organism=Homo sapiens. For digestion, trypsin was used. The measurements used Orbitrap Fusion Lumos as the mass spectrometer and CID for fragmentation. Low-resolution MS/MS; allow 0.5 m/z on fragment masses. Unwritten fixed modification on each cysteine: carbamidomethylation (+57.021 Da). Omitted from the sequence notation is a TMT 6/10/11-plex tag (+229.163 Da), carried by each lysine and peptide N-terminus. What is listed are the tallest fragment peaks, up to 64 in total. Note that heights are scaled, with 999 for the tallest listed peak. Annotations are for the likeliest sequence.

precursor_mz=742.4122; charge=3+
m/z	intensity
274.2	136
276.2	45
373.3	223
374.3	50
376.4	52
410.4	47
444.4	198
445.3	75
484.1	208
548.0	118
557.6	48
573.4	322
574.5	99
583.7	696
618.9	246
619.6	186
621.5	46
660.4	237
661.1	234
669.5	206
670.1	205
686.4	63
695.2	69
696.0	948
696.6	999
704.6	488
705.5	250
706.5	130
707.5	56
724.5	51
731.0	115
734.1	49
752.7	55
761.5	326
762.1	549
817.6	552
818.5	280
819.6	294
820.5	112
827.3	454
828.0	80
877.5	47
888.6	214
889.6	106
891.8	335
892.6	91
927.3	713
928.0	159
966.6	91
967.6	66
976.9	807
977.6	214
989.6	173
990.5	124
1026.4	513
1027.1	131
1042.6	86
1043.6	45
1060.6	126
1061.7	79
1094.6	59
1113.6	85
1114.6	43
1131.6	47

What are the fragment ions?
[(696.0, "b11-H2O^2"), (976.9, "b16^2"), (927.3, "b15^2"), (817.6, "y7"), (1026.4, "b17^2"), (827.3, "b13^2"), (891.8, "y16^2 or b14^2"), (761.5, "b12^2"), (573.4, "y5"), (819.6, "b5"), (818.5, "y7 13C"), (618.9, "b9^2"), (660.4, "b10-H2O^2"), (373.3, "y3"), (888.6, "y8"), (669.5, "b10^2"), (444.4, "y4"), (989.6, "y9"), (274.2, "y2"), (1060.6, "y10"), (990.5, "y9 13C"), (548.0, "b7^2"), (820.5, "b5 13C"), (889.6, "y8 13C"), (574.5, "y5 13C"), (966.6, "b6"), (1042.6, "y10-H2O"), (1113.6, "y11-H2O"), (1061.7, "y10 13C"), (445.3, "y4 13C"), (686.4, "y6-H2O"), (1094.6, "b7"), (752.7, "b12-H2O^2"), (374.3, "y3 13C"), (1131.6, "y11"), (621.5, "y12-H2O^2"), (1043.6, "y10-H2O 13C"), (1114.6, "y11-H2O 13C")]

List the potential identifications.
VDYVLFQAATAIMEAVVR 99%

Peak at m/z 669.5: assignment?
Peak m/z 669.5 -> b10^2: the first 10 residues (VDYVLFQAAT), charge 2+.

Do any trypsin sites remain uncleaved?
Missed sites: 0.